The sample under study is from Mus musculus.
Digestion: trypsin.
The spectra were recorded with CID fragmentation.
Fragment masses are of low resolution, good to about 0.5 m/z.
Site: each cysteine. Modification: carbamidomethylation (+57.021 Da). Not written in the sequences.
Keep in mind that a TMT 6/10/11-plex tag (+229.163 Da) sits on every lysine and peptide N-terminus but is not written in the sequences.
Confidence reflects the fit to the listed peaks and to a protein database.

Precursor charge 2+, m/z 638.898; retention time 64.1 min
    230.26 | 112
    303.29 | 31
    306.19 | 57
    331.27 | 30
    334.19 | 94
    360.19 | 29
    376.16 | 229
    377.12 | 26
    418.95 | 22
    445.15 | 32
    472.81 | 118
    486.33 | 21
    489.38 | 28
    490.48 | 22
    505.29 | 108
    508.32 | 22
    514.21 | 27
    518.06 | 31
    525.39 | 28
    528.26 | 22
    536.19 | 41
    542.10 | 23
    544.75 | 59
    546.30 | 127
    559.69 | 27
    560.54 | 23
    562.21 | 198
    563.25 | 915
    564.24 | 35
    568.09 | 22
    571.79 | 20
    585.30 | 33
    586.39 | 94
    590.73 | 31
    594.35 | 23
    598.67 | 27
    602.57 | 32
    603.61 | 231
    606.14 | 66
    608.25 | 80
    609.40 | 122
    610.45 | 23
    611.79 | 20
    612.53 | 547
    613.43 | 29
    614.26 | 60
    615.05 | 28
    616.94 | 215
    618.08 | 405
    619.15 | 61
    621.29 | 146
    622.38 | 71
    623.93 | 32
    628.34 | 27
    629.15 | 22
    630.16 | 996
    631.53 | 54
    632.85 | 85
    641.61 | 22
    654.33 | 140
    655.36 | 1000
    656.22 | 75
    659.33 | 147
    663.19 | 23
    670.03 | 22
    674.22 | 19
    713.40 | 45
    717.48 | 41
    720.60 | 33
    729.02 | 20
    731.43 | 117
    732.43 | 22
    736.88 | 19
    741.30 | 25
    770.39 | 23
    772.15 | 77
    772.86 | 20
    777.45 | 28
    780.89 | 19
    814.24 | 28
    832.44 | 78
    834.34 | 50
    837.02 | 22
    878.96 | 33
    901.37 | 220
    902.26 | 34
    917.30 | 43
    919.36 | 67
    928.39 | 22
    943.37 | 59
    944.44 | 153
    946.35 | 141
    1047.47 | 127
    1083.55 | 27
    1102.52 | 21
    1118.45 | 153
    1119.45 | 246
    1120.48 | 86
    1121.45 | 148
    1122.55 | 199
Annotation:
- y1, 376.16
- y1 13C, 377.12
- b2, 445.15
- y2, 505.29
- b3-H2O, 528.26
- b3, 546.30
- prec-H2O 2+, 630.16
- b4, 659.33
- y4-H2O, 713.40
- y4, 731.43
- y4 13C, 732.43
- y5, 832.44
- b6, 901.37
- b6 13C, 902.26
- y6, 946.35
Matches:
  TNTLLEK 98%
Formula: C51[13C]8H103N11[15N]2O17; Share of listed intensity explained: 23%; Backbone bonds with an ion: 6 of 6; Species: Mus musculus; Measured neutral mass: 1275.781 Da